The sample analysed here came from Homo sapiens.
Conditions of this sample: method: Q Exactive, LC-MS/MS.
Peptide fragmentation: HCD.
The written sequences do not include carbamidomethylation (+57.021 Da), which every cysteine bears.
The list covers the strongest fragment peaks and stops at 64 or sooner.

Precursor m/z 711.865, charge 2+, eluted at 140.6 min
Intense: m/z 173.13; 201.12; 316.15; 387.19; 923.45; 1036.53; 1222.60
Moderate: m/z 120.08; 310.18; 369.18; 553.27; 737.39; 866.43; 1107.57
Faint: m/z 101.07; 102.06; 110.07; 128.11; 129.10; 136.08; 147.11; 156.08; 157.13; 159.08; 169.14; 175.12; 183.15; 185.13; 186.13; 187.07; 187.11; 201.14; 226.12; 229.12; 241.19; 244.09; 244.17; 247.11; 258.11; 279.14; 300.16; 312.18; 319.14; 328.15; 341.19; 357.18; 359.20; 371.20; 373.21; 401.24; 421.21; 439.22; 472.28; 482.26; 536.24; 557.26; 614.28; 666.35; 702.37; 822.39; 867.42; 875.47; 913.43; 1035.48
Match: SIDALGEAINEYK, probability 99%
Formula: C62H99N15O23
Theoretical neutral mass: 1421.7038 Da
Explained intensity: 83%
Protein: ATP-binding cassette sub-family F member 1 (ABCF1, Q8NE71)
Position in protein: 777-789
Taxon: Homo sapiens
Residues the ladder does not order: S1-I2
Peak labels: E immonium = 102.06; y(1)-H2O = 129.10; Y immonium = 136.08; y(1) = 147.11; AL-CO internal = 157.13; DA-CO internal = 159.08; a(2) = 173.13; AL internal = 185.13; DA internal = 187.07; b(2) = 201.12; ID internal = 229.12; NE internal = 244.09; GEA internal = 258.11; IDA internal = 300.16; y(2) = 310.18; b(3) = 316.15; INE internal = 357.18; a(4) = 359.20; b(4)-H2O = 369.18; ALGE internal = 371.20; b(4) = 387.19; y(3)-H2O = 421.21; y(3) = 439.22; b(5)-H2O = 482.26; y(4)-NH3 = 536.24; y(4) = 553.27; y(5) = 666.35; y(6) = 737.39; y(7) = 866.43; y(8) = 923.45; y(9) = 1036.53; y(10) = 1107.57; y(11) = 1222.60